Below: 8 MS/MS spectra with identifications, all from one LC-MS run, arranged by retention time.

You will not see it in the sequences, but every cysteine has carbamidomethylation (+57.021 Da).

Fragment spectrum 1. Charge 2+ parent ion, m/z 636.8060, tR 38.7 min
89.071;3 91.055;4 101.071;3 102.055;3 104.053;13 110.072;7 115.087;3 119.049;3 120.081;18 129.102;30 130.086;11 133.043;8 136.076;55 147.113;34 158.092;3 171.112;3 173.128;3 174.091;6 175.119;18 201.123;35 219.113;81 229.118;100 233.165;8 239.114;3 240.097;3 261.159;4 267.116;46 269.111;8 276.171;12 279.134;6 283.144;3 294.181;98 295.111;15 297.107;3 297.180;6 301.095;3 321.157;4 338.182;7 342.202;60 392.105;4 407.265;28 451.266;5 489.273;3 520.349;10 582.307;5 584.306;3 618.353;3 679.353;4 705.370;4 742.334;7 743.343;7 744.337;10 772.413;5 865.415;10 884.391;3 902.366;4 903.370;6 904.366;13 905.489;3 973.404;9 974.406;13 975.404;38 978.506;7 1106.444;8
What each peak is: 175.119 = y1 +R, 679.353 = y6, 865.415 = y8 +GE, 978.506 = y9 +I, 295.111 = b2 +YM, 158.092 = y1-NH3, 267.116 = a2, 101.071 = imm Q, 102.055 = imm E, 104.053 = imm M, 136.076 = imm Y
Assignment: YMIGEVQYGGR, 0.90
Modifications: none
Matched intensity: 19%

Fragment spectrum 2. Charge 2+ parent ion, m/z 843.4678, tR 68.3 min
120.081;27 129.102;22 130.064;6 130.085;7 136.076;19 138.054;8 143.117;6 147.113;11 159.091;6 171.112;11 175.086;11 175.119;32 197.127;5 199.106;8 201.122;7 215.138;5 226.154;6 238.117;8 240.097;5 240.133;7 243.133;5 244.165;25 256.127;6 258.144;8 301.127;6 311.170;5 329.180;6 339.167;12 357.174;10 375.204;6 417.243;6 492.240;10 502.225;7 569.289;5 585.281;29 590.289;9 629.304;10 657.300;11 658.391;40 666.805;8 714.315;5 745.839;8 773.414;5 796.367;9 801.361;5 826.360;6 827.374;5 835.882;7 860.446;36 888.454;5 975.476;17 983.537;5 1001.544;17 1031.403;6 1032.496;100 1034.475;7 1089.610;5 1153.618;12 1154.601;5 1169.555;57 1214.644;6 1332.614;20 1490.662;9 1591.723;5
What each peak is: 147.113 = y1 +K, 244.165 = y2 +P, 375.204 = y3 +M, 590.289 = y5 +SQ, 888.454 = y8 +NAL, 1001.544 = y9 +L, 1214.644 = y11 +NV, 258.144 = b2 +KE, 983.537 = b9, 129.102 = y1-H2O, 130.085 = y1-NH3, 226.154 = y2-H2O, 240.133 = b2-H2O, 569.289 = b5-NH3
Assignment: KETLNVLNALSQMPK, 0.90
Modifications: none
Matched intensity: 17%
Protein: Fibronectin type III domain containing 8 (FNDC8, A0AC11C2K9)
Organism: Ovis aries

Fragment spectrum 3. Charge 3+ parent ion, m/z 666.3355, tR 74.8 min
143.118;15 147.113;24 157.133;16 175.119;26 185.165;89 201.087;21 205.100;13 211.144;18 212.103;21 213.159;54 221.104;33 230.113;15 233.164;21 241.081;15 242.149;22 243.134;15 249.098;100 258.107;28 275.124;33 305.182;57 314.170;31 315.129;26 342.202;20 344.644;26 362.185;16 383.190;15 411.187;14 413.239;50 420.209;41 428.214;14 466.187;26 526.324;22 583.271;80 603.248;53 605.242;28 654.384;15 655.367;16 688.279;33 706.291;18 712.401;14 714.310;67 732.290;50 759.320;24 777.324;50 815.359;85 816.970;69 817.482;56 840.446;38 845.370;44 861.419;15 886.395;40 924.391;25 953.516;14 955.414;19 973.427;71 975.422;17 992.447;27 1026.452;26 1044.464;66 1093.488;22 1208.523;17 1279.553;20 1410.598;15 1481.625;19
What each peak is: 147.113 = y1 +K, 305.182 = y3 +SA, 420.209 = y4 +D, 583.271 = y5 +Y, 714.310 = y6 +M, 815.359 = y7 +T, 886.395 = y8 +A, 973.427 = y9 +S, 1044.464 = y10 +A, 213.159 = b2 +VL, 342.202 = b3 +E, 413.239 = b4 +A, 526.324 = b5 +I, 654.384 = b6 +Q, 840.446 = b8 +EG, 955.414 = y9-H2O, 1026.452 = y10-H2O, 185.165 = a2, 201.087 = int EA, 212.103 = int ASA-H2O, 230.113 = int ASA, 242.149 = int IQ, 243.134 = int LE, 258.107 = int QE, 314.170 = int LEA, 315.129 = int QEG, 428.214 = int IQEG
Assignment: VLEAIQEGIASATMYDSAK, 0.99
Modifications: none
Matched intensity: 51%

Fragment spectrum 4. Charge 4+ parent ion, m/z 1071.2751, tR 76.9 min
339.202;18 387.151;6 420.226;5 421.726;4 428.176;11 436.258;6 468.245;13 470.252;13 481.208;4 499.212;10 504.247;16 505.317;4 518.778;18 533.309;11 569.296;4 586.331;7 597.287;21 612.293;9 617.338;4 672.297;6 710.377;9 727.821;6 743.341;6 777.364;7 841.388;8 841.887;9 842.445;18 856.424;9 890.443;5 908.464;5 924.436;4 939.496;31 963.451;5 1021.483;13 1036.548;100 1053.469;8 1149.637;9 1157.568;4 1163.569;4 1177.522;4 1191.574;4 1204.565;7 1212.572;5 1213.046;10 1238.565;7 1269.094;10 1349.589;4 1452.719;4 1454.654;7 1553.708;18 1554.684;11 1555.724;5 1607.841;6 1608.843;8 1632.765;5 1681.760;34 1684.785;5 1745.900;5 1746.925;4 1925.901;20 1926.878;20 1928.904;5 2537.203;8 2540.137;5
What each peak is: 504.247 = y4, 617.338 = y5 +L, 842.445 = y7 +PQ, 421.726 = y7²⁺, 939.496 = y8 +P, 470.252 = y8²⁺, 1036.548 = y9 +P, 518.778 = y9²⁺, 1149.637 = y10 +L, 1745.900 = y15, 777.364 = b7, 924.436 = b8 +F, 1053.469 = b9 +E, 1238.565 = b11 +GQ, 1454.654 = b13 +SE, 727.821 = b13²⁺, 1553.708 = b14 +V, 1681.760 = b15 +Q, 841.388 = b15²⁺, 1925.901 = b17 +PF, 963.451 = b17²⁺, 2537.203 = b23, 1269.094 = b23²⁺, 339.202 = int PLQ, 387.151 = int QEE, 420.226 = int PPPQ, 428.176 = int PSQD, 436.258 = int PPQL, 468.245 = int PLQE, 533.309 = int PPPQL, 597.287 = int PLQEE, 672.297 = int PFPSQD, 710.377 = int PLQEEL, 841.887 = b15²⁺ M+1
Assignment: SSQHSLHFEGQSEVQPFPSQDAIPLQEELPPPQLPMEK, 0.90
Modifications: none
Matched intensity: 70%
Protein: Extracellular matrix protein 1 (JEQ12_000810, A0A836AM15)
Organism: Ovis aries

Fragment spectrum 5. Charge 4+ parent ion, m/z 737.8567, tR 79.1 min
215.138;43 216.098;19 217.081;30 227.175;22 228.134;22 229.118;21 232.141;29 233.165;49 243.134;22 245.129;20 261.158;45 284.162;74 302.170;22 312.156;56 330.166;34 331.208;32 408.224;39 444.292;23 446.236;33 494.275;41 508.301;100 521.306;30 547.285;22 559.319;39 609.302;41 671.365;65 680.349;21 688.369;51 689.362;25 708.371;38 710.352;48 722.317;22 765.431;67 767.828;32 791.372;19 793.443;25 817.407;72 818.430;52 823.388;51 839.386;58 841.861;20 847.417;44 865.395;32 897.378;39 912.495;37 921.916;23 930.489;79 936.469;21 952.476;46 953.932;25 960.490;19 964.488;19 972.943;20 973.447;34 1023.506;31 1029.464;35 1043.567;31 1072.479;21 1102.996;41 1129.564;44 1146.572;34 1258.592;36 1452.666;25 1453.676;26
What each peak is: 508.301 = y4, 671.365 = y5 +Y, 818.430 = y6 +F, 1129.564 = y9 +SSH, 1258.592 = y10 +E, 1452.666 = y12 +GH, 791.372 = y13²⁺ +E, 921.916 = y15²⁺ +NF, 1029.464 = y17²⁺ +NT, 1102.996 = y18²⁺ +F, 302.170 = b3 +STL, 953.932 = b17²⁺, 284.162 = b3-H2O, 312.156 = int IDT-H2O, 330.166 = int IDT, 1453.676 = y12 M+1
Assignment: STLIDTLFNTNFEGHESSHFYPHVR, 0.99
Modifications: none
Matched intensity: 29%

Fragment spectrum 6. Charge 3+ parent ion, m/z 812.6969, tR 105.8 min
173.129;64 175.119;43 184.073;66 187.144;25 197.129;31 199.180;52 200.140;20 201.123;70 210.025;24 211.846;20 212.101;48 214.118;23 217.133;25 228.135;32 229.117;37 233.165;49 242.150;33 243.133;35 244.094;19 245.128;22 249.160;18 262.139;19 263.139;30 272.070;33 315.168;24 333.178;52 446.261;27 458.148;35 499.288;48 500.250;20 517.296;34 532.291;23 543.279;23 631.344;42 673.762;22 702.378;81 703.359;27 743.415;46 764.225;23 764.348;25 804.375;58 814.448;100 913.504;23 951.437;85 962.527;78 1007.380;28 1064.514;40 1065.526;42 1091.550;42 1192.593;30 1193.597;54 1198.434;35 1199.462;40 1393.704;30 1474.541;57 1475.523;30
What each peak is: 333.178 = y3 +GEK, 446.261 = y4 +L, 517.296 = y5 +A, 631.344 = y6 +N, 702.378 = y7 +A, 962.527 = y9 +FI, 272.070 = b2 +[Gln->pyro-Glu]-QC, 458.148 = b3 +W, 1198.434 = b9, 1474.541 = b11 +FE, 315.168 = y3-H2O, 499.288 = y5-H2O, 242.150 = int ALG
Assignment: [Gln->pyro-Glu]-QCWSLEHCNFEFIANALGEK, 0.90
Modifications: cyclisation to pyroglutamate on the N-terminus
Matched intensity: 27%

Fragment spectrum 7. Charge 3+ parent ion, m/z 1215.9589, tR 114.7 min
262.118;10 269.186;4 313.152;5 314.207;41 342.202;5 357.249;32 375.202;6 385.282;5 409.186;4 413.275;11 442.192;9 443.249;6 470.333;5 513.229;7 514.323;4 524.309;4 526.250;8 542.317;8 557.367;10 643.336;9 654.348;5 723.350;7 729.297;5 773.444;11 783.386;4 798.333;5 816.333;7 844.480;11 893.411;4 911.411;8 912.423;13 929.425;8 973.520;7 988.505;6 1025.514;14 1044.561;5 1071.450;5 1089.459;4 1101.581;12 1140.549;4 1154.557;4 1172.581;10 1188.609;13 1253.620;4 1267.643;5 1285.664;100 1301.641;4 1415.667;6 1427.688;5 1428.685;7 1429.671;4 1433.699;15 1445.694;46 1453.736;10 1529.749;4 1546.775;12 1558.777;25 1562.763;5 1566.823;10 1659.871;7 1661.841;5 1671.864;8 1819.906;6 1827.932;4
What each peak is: 357.249 = y3 +PLK, 470.333 = y4 +L, 557.367 = y5 +S, 773.444 = y7 +SE, 844.480 = y8 +A, 973.520 = y9 +E, 1044.561 = y10 +A, 1101.581 = y11 +G, 1188.609 = y12 +S, 1285.664 = y13 +P, 643.336 = y13²⁺, 1445.694 = y14 +C, 723.350 = y14²⁺, 1558.777 = y15 +L, 1671.864 = y16 +L, 314.207 = b3 +SLL, 413.275 = b4 +V, 542.317 = b5 +E, 1453.736 = b13, 1566.823 = b14 +I, 1827.932 = b16 +FN, 1267.643 = y13-H2O, 1427.688 = y14-H2O, 524.309 = b5-H2O, 1172.581 = b20-NH3²⁺, 385.282 = a4, 514.323 = a5, 262.118 = int FN, 313.152 = int PSGA, 342.202 = int LVE, 375.202 = int IFN, 409.186 = int FNF, 442.192 = int PSGAE, 513.229 = int PSGAEA, 526.250 = int PEGLE, 654.348 = int PEGLEK, 1428.685 = y14-H2O M+1
Assignment: SLLVEPEGLEKEEIFNFLLCPSGAEASESLPLK, 0.99
Modifications: only the fixed ones
Matched intensity: 74%

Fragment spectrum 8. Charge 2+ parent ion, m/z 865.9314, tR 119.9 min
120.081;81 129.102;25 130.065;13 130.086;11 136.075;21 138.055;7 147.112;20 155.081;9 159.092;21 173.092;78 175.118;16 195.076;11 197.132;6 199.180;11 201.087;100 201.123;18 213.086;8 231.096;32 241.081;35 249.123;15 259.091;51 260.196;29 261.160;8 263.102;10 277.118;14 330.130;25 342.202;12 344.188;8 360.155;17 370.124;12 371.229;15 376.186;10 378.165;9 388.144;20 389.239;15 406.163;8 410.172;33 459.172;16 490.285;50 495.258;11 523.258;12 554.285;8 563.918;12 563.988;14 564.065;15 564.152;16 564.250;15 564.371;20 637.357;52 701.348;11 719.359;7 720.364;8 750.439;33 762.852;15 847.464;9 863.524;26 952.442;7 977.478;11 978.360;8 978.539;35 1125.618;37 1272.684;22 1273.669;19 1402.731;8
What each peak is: 147.112 = y1 +K, 260.196 = y2 +L, 389.239 = y3 +E, 490.285 = y4 +T, 637.357 = y5 +F, 750.439 = y6 +I, 863.524 = y7 +I, 1125.618 = y9 +FD, 1272.684 = y10 +F, 201.087 = b2 +AE, 330.130 = b3 +E, 459.172 = b4 +E, 129.102 = y1-H2O, 130.086 = y1-NH3, 371.229 = y3-H2O, 173.092 = a2, 213.086 = int TE-H2O, 231.096 = int TE, 241.081 = int EE-H2O, 249.123 = int FT, 259.091 = int EE, 261.160 = int IF, 263.102 = int FD, 277.118 = int EF, 342.202 = int DII, 360.155 = int FTE-H2O, 376.186 = int FDI, 378.165 = int FTE, 406.163 = int EEF, 410.172 = int FFD, 523.258 = int FFDI, 120.081 = imm F
Assignment: AEEEFFDIIFTELK, 0.99
Modifications: none
Matched intensity: 68%
Protein: Dynein axonemal intermediate chain 2 (JEQ12_002403, A0A6P3TLF9)
Organism: Ovis aries

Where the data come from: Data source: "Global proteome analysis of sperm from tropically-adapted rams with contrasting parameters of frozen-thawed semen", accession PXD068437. The sample analysed here came from Ovis aries. Label-free shotgun proteomics of sperm from tropically adapted hair rams classified as high or low semen freezability based on the loss of post-thaw motility. Each ram contributed two pooled sperm samples, from odd- and even-numbered collection days, each run in technical duplicate. The aim was to find proteins linked to sperm cryotolerance. Washed sperm lysed in urea buffer, acetone-precipitated, reduced with DTT, alkylated with iodoacetamide, trypsin digested, C18 desalted; nano-UHPLC C18 with 170 min gradient, Q Exactive Plus, positive-mode DDA top-20 HCD, technical duplicates. Experimental condition: strain: hair sheep. The peptides result from digestion with trypsin. MS instrument: Q Exactive Plus.